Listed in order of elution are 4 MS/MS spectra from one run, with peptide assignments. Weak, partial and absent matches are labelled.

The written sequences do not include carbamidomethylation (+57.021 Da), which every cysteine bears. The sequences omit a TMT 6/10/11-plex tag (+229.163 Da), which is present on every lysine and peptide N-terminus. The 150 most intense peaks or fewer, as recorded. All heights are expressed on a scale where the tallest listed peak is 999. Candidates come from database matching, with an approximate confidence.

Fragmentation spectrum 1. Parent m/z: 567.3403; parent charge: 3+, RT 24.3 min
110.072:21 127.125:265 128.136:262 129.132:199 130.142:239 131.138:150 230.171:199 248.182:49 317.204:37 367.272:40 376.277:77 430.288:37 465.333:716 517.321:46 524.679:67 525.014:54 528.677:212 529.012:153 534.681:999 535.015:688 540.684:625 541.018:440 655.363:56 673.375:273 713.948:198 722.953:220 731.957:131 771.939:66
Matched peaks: [(127.125, "reporter ion"), (128.136, "reporter ion"), (129.132, "reporter ion"), (130.142, "reporter ion"), (131.138, "reporter ion"), (230.171, "whole tag"), (317.204, "b1+"), (367.272, "y2++"), (376.277, "y1+"), (430.288, "b2+"), (465.333, "y4++"), (517.321, "b3+"), (534.681, "parent-H3PO4+++"), (535.015, "parent-H3PO4+++ M+1"), (673.375, "b5-H3PO4+")]
Candidates:
1. SLSSS(+79.97)PVKK (0.80)
2. SLSS(+79.97)SPVKK (0.15)
The doubt is over which residue is modified.
Protein's organism: Homo sapiens

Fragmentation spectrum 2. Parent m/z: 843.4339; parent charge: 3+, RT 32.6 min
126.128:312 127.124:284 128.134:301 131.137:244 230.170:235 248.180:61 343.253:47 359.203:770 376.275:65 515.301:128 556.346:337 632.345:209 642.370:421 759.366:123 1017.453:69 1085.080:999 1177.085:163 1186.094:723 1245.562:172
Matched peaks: [(126.128, "reporter ion"), (127.124, "reporter ion"), (128.134, "reporter ion"), (131.137, "reporter ion"), (230.170, "whole tag"), (343.253, "b1+"), (376.275, "y1+"), (515.301, "b3+"), (556.346, "y5++"), (642.370, "y7++"), (759.366, "b5+"), (1017.453, "b7+"), (1245.562, "b9+")]
Candidates:
1. LGDEDEEIDGDTNKYK (0.90)
Protein's organism: Homo sapiens
Order not fixed by the main ion series: G2-D3, E4-D5, I8-D9, G10-D11, T12-Y15

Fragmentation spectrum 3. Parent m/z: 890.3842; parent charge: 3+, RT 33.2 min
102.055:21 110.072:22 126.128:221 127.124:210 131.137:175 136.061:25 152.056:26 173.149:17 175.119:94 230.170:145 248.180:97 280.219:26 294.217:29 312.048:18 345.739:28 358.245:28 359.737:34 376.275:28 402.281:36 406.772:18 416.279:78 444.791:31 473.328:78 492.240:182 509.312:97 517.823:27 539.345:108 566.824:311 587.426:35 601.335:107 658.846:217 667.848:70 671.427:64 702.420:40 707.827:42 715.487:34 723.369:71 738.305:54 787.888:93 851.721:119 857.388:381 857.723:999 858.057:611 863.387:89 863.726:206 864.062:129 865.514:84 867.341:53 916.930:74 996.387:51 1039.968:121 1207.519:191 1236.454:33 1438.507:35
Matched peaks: -
Candidates: no peptide assigned

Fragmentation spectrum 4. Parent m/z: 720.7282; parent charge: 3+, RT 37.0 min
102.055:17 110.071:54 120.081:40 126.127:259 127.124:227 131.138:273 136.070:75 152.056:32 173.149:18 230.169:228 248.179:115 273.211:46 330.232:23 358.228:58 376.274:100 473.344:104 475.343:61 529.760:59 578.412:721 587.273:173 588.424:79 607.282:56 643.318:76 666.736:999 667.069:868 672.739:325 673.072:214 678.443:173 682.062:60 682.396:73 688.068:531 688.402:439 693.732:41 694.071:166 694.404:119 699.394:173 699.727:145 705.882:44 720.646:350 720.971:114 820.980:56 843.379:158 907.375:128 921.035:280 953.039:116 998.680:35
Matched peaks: [(126.127, "reporter ion"), (127.124, "reporter ion"), (131.138, "reporter ion"), (230.169, "whole tag"), (330.232, "a1+"), (358.228, "b1+"), (376.274, "y1+"), (473.344, "y4++"), (475.343, "y2+"), (578.412, "y6++"), (588.424, "y3+"), (643.318, "b4-CH4SO+"), (678.443, "y8-H3PO4++"), (688.068, "parent-H3PO4+++"), (688.402, "parent-H3PO4+++ M+1"), (699.394, "parent-CH4SO+++"), (699.727, "parent-CH4SO+++ M+1"), (907.375, "b6-H3PO4+")]
Candidates:
1. QSM(+15.99)DMS(+79.97)PIKIVK (0.95)
Protein's organism: Homo sapiens
Order not fixed by the main ion series: S2-S6, P7-I8

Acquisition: Sample source (organism): Homo sapiens. The study compares two structurally related multi-kinase inhibitors, foretinib and cabozantinib, in lung cancer cells to explain their different anticancer activity. This dataset holds IMAC phosphoproteomics of H1155 cells treated with either drug or DMSO in duplicate, with all six samples combined in one TMT 6-plex pool and split into fractions. Sample details: strain: NCI-H1155; material: cells; health: lung cancer cell line; dose: 1 µM; time: 3 h; extract: IMAC phosphopeptide enrichment; tmt channels: DMSO vehicle, foretinib, cabozantinib (duplicates each). enzyme=trypsin. Note that the instrument was Q Exactive.